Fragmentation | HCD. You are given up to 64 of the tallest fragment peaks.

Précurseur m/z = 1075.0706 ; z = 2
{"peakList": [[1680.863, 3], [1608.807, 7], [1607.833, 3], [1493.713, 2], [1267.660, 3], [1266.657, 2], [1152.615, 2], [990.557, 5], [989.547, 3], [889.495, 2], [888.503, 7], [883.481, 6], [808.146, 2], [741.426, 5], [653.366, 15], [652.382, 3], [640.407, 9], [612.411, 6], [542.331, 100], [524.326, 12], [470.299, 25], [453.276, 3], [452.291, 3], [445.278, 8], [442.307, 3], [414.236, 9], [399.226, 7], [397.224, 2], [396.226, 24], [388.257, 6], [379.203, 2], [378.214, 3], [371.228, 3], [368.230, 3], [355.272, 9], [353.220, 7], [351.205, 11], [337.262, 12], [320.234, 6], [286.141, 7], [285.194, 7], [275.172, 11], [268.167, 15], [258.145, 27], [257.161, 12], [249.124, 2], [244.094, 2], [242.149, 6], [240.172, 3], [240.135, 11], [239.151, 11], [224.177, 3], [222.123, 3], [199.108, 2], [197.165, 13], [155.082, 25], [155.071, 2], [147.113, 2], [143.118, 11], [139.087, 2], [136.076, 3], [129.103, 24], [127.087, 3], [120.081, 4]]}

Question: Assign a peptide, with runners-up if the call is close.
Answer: KLLDGIQDNYTFAQPGIQK
Estimated probability: 99%

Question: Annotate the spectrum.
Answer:
  120.08 Imm-F
  127.09 PG-CO internal
  129.10 y1-H2O
  136.08 Imm-Y
  147.11 y1
  155.08 PG internal
  224.18 b2-H2O
  242.15 IQ internal
  244.09 QD internal
  249.12 TF internal
  257.16 y2-H2O
  258.15 y2-NH3
  268.17 PGI internal
  275.17 y2
  286.14 LDG internal
  337.26 b3-H2O
  355.27 b3
  371.23 y3-NH3
  388.26 y3
  396.23 QPGI internal
  399.23 LLDG internal
  442.31 a4
  445.28 y4
  452.29 b4-H2O
  453.28 b4-NH3
  470.30 b4
  542.33 y5
  612.41 a6
  640.41 b6
  653.37 y6-NH3
  741.43 y7
  883.48 b8
  888.50 y8
  989.55 y9
  1152.62 y10
  1266.66 y11
  1267.66 y11 isotope
  1607.83 b14

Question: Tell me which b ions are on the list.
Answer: b3, b4, b6, b8 and b14.

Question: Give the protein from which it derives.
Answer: TBC1 domain family member 22B (TBC1D22B, Q9NU19), residues 357 to 375.

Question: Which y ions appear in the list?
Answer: y1, y2, y3, y4, y5, y7, y8, y9, y10 and y11.

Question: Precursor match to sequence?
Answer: m/z calculated: 1075.0680. Resulting error: +2.4 ppm.